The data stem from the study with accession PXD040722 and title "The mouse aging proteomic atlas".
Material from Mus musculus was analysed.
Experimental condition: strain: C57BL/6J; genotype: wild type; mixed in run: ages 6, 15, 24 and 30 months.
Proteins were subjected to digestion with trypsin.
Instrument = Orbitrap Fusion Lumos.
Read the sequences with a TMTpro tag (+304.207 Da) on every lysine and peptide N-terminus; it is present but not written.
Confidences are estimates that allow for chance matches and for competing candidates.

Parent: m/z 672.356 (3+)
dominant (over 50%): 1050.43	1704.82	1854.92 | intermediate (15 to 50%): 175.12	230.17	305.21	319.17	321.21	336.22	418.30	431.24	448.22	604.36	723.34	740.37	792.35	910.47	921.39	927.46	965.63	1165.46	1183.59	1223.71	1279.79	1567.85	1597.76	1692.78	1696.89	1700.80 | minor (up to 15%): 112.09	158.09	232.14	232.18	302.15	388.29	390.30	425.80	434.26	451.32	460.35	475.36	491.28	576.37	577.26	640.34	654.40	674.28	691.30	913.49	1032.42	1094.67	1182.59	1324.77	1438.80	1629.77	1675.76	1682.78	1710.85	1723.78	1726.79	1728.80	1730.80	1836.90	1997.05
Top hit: LKDEETNEESGR
How sure: 99%
Mods: only the fixed ones
Formula: C71[13C]14H141N19[15N]4O32
Monoisotopic mass: 2014.0464 Da
Intensity explained: 43%
Bond coverage: 11 of 11
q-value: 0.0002
Neutral mass: 2014.046 Da
Peak labels: 112.09 imm(R-NH3), 158.09 y1-NH3, 175.12 y1, 232.14 y2, 302.15 y3-NH3, 305.21 cleaved tag, 319.17 y3, 390.30 a1, 418.30 b1, 425.80 b2 2+, 448.22 y4, 577.26 y5, 674.28 y6-NH3, 691.30 y6, 792.35 y7, 921.39 y8, 965.63 b3, 1032.42 y9-H2O, 1050.43 y9, 1094.67 b4, 1165.46 y10, 1223.71 b5, 1324.77 b6, 1438.80 b7, 1567.85 b8, 1597.76 y11, 1696.89 b9